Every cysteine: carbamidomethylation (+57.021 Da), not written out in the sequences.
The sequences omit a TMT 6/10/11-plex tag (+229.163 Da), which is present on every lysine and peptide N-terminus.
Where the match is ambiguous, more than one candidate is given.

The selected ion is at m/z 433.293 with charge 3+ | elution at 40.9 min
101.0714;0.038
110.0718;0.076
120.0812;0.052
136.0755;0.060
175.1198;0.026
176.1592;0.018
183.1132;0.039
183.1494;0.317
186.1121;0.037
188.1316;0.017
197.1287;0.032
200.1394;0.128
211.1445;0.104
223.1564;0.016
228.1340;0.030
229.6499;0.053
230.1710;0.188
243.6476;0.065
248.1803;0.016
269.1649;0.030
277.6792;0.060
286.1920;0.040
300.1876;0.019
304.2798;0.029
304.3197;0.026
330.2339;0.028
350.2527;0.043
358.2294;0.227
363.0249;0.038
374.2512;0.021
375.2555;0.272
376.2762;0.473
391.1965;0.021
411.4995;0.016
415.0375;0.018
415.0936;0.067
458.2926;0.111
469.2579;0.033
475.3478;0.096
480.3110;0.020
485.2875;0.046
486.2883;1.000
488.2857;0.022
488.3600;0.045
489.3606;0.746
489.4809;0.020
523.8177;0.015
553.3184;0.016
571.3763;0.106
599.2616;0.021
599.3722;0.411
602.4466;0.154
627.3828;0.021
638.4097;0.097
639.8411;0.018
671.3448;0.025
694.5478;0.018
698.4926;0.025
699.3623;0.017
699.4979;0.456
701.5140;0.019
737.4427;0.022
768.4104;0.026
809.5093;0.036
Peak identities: 101.0714 imm. Q, 183.1494 int(IP-CO), 211.1445 int(IP), 230.1710 intact tag, 330.2339 a1, 350.2527 y4²⁺, 358.2294 b1, 376.2762 y1, 458.2926 a2, 469.2579 b2-NH3, 486.2883 b2, 489.3606 y2, 571.3763 a3, 599.3722 b3, 602.4466 y3, 699.4979 y4, 809.5093 b5
Top candidate: QQIPILK
Certainty: 0.99
Elemental formula: C55[13C]8H110N12[15N]2O14; Calculated monoisotopic mass: 1296.8535 Da; Bond coverage: 6 of 6; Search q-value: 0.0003; From protein: Omega-amidase NIT2 (Nit2, Q497B0); Location: 256-262; Protein's organism: Rattus norvegicus; Order not shown by the fragments: none

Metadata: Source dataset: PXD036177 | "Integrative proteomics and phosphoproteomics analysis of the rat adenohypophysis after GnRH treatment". The sample was sourced from Rattus norvegicus. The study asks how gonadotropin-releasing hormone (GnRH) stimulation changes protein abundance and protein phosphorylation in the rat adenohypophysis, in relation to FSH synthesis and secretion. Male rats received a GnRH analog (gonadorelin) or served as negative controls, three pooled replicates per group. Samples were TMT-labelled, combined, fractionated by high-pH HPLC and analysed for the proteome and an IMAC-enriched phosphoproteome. Recorded for this sample: material: adenohypophysis; multiplexed conditions: negative control and GnRH (gonadorelin) treated. Cleaved with trypsin. Acquisition details: instrument Q Exactive HF, fragmentation HCD.